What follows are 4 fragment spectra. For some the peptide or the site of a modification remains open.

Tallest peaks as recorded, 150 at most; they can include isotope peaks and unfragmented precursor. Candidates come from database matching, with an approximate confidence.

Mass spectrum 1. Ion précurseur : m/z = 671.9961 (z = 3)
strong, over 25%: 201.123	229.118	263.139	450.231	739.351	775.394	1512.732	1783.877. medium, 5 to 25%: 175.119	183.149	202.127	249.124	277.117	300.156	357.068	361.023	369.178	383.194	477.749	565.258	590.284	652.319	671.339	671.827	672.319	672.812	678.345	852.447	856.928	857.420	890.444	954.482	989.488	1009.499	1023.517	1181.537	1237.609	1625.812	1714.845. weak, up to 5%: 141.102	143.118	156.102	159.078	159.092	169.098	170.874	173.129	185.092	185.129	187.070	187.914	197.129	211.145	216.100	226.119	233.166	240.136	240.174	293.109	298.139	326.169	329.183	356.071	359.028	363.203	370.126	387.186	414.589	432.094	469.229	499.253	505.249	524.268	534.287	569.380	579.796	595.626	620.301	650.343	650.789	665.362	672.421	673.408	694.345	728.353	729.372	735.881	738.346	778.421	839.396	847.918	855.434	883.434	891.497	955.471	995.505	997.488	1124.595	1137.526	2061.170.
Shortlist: no confident match

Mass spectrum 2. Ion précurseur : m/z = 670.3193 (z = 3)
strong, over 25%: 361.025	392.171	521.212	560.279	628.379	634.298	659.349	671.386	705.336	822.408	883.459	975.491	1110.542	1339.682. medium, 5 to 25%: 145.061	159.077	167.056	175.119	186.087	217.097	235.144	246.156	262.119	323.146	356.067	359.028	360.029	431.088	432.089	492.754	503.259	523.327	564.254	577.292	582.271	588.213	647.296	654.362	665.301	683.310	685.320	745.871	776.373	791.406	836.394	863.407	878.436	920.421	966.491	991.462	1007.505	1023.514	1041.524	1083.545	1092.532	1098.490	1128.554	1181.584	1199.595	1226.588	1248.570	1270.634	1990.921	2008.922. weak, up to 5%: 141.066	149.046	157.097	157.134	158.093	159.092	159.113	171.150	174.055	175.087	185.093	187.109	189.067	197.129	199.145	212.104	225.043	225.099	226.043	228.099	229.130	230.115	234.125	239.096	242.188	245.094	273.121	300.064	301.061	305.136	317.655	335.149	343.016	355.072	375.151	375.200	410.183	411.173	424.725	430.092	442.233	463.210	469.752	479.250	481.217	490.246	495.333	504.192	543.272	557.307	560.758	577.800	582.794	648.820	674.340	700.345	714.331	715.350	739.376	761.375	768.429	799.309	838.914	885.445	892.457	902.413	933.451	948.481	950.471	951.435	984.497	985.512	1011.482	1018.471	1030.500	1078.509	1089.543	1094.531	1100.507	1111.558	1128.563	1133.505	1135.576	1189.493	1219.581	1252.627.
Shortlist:
* VVIMGATSGD[+57.0215]TGSAAIEGC[+57.0215]R 0.35
Annotated peaks: 158.09 (y1-NH3), 171.15 (a2), 175.12 (y1), 199.15 (b2), 212.10 (GAT-H2O internal), 230.12 (GAT internal), 317.66 (y5^2), 335.15 (y2), 375.15 (y3-NH3), 392.17 (y3), 504.19 (y4-NH3), 521.21 (y4), 634.30 (y5), 654.36 (b7-H2O), 705.34 (y6), 776.37 (y7), 863.41 (y8), 902.41 (y9-H2O), 920.42 (y9), 2008.92 (parent)

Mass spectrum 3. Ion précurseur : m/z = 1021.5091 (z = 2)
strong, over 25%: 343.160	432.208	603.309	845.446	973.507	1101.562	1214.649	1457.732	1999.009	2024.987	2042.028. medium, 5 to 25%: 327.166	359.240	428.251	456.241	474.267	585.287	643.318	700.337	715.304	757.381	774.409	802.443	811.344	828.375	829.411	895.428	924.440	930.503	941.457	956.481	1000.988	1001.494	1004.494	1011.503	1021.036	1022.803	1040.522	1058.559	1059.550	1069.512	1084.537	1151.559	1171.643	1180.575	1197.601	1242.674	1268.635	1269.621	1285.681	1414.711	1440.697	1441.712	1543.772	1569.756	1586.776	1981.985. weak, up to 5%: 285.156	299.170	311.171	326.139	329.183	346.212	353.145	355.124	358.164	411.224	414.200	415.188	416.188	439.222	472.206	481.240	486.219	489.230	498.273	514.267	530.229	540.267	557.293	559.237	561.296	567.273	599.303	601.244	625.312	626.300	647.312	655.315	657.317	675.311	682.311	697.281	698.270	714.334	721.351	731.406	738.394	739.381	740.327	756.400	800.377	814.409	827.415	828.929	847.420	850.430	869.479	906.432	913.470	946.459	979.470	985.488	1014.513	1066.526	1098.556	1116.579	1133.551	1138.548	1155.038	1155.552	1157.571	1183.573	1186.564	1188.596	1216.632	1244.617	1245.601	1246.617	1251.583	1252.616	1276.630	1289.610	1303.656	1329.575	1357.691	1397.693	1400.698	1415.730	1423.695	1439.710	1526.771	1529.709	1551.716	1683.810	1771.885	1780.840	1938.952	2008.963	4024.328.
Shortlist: no reliable match

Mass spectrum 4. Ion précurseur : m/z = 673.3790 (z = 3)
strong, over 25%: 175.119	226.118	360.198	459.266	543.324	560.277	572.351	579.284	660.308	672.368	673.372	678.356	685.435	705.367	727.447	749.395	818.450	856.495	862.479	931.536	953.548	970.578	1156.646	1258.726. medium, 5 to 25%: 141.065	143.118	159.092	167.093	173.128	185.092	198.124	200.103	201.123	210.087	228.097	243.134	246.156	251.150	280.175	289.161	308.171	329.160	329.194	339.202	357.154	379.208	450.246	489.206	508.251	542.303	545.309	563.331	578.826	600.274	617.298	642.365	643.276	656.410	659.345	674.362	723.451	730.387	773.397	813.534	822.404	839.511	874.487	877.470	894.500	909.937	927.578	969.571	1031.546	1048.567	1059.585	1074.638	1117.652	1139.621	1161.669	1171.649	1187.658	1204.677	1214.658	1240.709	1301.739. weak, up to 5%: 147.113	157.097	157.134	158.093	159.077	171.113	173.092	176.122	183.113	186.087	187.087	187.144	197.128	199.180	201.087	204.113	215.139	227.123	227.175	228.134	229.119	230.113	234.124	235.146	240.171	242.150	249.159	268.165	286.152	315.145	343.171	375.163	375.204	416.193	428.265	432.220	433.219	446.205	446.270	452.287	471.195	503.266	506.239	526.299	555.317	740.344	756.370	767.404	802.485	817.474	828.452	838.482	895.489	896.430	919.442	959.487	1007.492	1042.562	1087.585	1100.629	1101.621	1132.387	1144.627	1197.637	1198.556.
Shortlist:
* H[+57.0215]IAEAVAIPQILYNVPGR 0.45
* [+57.0215]-HIAEAVAIPQILYNVPGR 0.25
These differ only in where the modification sits.
Annotated peaks, taking the likeliest candidate: 158.09 (y1-NH3), 167.09 (a1), 175.12 (y1), 176.12 (y1 iso1), 242.15 (AVA internal), 280.18 (a2), 308.17 (b2), 329.19 (y3), 339.20 (IPQ internal), 375.20 (b7^2), 379.21 (b3), 428.27 (y4), 452.29 (IPQI internal), 508.25 (b4), 542.30 (y5), 578.83 (y10^2), 579.28 (b5), 673.37 (parent^3), 678.36 (b6), 705.37 (y6), 749.40 (b7), 818.45 (y7), 862.48 (b8), 931.54 (y8), 1042.56 (y9-NH3), 1059.59 (y9), 1087.59 (b10), 1139.62 (y10-NH3), 1156.65 (y10)

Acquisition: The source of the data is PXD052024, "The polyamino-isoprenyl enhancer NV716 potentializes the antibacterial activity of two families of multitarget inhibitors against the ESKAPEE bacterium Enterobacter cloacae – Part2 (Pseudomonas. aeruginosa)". Sample species: Pseudomonas aeruginosa BWHPSA046. Lysate (1 mg/mL) incubated with CyC32yne 200 µM or DMSO overnight; click reaction with desthiobiotin-PEG3-azide; acetone precipitation; streptavidin enrichment; in-gel trypsin digestion; nanoLC-MS/MS on Q Exactive Plus (HCD). Protease: trypsin. Which instrument? Q Exactive Plus. Fragment m/z values are singly charged equivalents where a charge could be assigned, and as recorded otherwise.